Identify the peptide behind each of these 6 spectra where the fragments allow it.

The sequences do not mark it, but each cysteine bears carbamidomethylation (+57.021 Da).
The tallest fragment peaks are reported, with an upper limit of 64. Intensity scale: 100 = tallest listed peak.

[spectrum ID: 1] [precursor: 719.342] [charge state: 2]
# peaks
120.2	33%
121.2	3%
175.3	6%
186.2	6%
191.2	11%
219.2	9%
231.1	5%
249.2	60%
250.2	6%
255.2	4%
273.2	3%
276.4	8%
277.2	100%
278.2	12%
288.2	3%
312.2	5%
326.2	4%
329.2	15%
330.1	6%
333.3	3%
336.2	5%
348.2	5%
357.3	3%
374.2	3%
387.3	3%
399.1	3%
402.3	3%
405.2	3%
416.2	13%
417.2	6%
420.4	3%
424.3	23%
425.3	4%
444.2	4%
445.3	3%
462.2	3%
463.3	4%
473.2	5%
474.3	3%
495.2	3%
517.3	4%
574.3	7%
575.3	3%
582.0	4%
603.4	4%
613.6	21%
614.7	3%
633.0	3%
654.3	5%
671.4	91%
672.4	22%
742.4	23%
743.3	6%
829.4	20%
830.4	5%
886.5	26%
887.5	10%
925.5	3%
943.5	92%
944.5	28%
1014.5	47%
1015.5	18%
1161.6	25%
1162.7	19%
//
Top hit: unassigned

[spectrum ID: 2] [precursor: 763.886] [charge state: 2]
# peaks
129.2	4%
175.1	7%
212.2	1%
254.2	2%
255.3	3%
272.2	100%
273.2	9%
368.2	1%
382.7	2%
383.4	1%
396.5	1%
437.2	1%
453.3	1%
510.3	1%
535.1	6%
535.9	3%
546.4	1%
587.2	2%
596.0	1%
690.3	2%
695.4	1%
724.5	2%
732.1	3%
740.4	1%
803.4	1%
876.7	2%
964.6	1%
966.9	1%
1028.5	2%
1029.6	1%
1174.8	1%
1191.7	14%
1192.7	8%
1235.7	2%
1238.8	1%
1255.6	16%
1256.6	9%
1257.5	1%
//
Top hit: no peptide assigned

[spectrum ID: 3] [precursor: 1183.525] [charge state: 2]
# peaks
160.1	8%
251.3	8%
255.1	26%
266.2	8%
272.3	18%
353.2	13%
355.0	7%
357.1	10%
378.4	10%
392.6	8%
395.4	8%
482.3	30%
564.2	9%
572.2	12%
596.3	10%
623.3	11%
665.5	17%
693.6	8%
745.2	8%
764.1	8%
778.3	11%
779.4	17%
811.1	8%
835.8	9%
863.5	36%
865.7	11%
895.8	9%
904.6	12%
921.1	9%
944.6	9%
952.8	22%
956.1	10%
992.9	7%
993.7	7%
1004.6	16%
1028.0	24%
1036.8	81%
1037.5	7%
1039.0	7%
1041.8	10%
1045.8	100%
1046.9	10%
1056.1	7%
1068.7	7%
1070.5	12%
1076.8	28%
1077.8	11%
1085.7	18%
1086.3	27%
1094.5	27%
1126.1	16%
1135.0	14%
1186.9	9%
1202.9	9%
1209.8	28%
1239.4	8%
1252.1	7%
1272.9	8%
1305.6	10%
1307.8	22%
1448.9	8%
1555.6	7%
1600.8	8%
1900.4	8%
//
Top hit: unassigned

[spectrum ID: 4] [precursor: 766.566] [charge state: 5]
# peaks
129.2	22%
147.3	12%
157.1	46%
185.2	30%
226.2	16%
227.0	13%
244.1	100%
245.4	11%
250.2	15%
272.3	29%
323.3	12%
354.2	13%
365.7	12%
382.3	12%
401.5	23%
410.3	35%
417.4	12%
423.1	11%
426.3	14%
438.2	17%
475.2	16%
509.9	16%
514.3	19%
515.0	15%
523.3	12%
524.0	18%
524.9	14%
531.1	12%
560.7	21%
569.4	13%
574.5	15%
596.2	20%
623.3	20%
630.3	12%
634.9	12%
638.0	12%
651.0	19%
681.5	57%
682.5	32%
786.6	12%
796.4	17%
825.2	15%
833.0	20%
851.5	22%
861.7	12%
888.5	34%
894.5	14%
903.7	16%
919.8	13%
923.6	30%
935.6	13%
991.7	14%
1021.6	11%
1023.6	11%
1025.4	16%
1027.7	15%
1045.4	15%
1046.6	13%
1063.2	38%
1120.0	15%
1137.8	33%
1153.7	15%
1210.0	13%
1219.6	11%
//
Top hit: none found

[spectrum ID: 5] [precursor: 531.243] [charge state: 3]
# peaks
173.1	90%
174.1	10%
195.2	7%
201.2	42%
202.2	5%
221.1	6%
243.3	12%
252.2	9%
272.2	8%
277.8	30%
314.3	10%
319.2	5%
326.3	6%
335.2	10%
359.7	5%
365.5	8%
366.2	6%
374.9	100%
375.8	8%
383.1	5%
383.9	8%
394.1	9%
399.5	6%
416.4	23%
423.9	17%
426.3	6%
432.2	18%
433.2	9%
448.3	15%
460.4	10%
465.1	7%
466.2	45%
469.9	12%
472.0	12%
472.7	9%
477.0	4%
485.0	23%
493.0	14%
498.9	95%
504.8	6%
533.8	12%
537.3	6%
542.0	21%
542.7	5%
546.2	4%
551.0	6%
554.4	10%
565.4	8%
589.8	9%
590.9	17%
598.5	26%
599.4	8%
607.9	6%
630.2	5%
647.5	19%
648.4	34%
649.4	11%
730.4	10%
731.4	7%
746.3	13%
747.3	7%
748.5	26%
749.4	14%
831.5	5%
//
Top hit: SLLNHT[Phospho]PPS[Phospho]GRPR
P(correct): 0.98
Modifications: phosphorylation on T6 and phosphorylation on S9 | Chemical formula: C61H104N22O24P2 | Matched intensity: 53% | Bond coverage: 6 of 12 | Protein: Serine/threonine-protein kinase tousled-like 1 (TLK1, Q9UKI8) | Order not fixed by the main ion series: S1-L2, N4-H5, P7-S9, G10-R11, P12-R13
Labelled peaks:
a2 173.1
b2 201.2
y4^2 243.3
y2 272.2
b3 314.3
y6-98^2 326.3
y7-98^2 or y6^2 374.9
y7^2 423.9
precursor-98^3 498.9
b10-98^2 or y9-98^2 533.8
y5-98 or b9^2 554.4
b5 565.4
y10-98^2 590.9
y11-98^2 647.5
b6-98 648.4
b6-98+i 649.4
b6 746.3
b6+i 747.3
y7-98 748.5

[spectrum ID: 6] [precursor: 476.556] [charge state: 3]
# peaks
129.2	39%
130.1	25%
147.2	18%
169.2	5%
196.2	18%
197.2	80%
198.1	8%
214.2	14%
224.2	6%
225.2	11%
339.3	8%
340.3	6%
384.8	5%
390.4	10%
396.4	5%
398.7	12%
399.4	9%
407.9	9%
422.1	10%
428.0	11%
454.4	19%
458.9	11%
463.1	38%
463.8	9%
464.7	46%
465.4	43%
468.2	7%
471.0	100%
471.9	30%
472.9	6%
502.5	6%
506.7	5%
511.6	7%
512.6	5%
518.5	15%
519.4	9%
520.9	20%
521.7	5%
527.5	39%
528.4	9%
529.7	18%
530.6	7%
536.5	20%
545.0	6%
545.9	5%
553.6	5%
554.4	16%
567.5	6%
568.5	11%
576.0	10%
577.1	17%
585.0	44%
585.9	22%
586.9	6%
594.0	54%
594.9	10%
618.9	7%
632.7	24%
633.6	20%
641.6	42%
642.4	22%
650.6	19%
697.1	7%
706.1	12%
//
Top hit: EEADANSS[Phospho]RLKK
P(correct): 0.55
Other possibilities: EEADANS[Phospho]SRLKK [0.35]
Localization is not certain.
Labelled peaks, taking the likeliest candidate:
y1-18 129.2
y1 147.2
y7-98^2 407.9
precursor-18^3 471.0
b9^2 520.9
y10-98^2 536.5
y10^2 585.0
b11^2 641.6

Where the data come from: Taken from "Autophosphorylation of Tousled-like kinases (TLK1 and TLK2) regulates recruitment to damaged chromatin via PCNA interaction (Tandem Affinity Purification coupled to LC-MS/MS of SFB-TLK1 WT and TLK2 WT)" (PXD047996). Source organism: Homo sapiens. Spectrometer: Orbitrap Fusion. Low-resolution MS/MS; allow 0.5 m/z on fragment masses.